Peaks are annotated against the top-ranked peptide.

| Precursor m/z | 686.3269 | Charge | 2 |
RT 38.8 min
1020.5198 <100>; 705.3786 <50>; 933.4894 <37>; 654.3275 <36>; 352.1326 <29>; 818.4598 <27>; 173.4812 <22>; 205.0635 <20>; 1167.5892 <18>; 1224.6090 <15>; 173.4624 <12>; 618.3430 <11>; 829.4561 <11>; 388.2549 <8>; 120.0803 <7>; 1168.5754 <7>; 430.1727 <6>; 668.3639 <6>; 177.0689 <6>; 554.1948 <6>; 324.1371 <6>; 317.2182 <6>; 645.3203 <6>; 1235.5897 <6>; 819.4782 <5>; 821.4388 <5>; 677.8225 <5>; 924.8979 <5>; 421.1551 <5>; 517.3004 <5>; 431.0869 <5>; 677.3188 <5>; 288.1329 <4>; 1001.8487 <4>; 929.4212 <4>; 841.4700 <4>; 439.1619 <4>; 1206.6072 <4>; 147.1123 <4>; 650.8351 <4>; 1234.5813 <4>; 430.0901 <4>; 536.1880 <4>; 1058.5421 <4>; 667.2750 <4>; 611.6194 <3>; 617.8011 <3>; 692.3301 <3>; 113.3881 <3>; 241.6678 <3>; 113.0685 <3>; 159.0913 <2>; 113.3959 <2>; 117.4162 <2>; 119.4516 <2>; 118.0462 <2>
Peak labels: 120.0803 (F immonium); 147.1123 (y1); 177.0689 (a2); 205.0635 (b2); 288.1329 (b3-CH4SO); 317.2182 (y3); 324.1371 (a3); 352.1326 (b3); 388.2549 (y4); 421.1551 (b4-H2O); 439.1619 (b4); 517.3004 (y5); 554.1948 (b5); 618.3430 (y6); 654.3275 (prec-CH4SO++); 667.2750 (b6); 677.3188 (prec-H2O++); 677.8225 (prec-H2O++ isotope); 705.3786 (y7); 818.4598 (y8); 933.4894 (y9); 1020.5198 (y10); 1167.5892 (y11); 1206.6072 (y12-H2O); 1224.6090 (y12)
Possible peptides: {"M[Oxidation]GFSDLSTEAGLK": 0.99}
Elemental formula: C58H94N14O22S; Cleavages seen: 11 of 12; Protein: Translation elongation factor EF-1 beta subunit (tef5, B6K2M6); Residues: 1-13; Protein's organism: Schizosaccharomyces japonicus

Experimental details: The analysed material came from Schizosaccharomyces japonicus. Conditions of this sample: material: vegetative cells; genotype: Pab2-TurboID fusion; treatment: bait: Pab2-TurboID proximity labeling; extract: streptavidin enrichment of biotinylated proteins. Protease used: trypsin. Fragmentation by HCD; spectra measured on Orbitrap Fusion.